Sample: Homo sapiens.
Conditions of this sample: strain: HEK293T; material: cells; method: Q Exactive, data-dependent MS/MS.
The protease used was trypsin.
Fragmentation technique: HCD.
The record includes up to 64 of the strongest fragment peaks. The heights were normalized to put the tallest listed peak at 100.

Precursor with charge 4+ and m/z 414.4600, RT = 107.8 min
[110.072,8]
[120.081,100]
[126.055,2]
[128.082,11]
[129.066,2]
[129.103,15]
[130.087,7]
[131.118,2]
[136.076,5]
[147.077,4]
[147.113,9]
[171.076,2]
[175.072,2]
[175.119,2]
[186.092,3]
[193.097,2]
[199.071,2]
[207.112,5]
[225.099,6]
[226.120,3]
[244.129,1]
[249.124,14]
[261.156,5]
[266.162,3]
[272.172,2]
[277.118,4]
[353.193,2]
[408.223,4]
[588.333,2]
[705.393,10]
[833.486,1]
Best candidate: FESSFSHKPSLFNK
Chance of being right: 90%
PTMs: none
Backbone bonds with an ion: 6 of 13
Organism: Homo sapiens
Observed mass: 1653.811 Da
Order not fixed by the main ion series: F1-E2, S3-H7, P9-L11
Matched peaks:
[110.072,8] immonium H
[120.081,100] immonium F
[126.055,2] ?
[128.082,11] ?
[129.066,2] ?
[129.103,15] y1-18
[130.087,7] y1-17
[131.118,2] ?
[136.076,5] ?
[147.077,4] internal SS-28
[147.113,9] y1
[171.076,2] ?
[175.072,2] internal SS
[175.119,2] ?
[186.092,3] ?
[193.097,2] ?
[199.071,2] ?
[207.112,5] ?
[225.099,6] internal SH
[226.120,3] ?
[244.129,1] y2-17
[249.124,14] a2
[261.156,5] y2
[266.162,3] internal HK
[272.172,2] ?
[277.118,4] b2
[353.193,2] internal SHK
[408.223,4] y3
[588.333,2] ?
[705.393,10] y6
[833.486,1] y7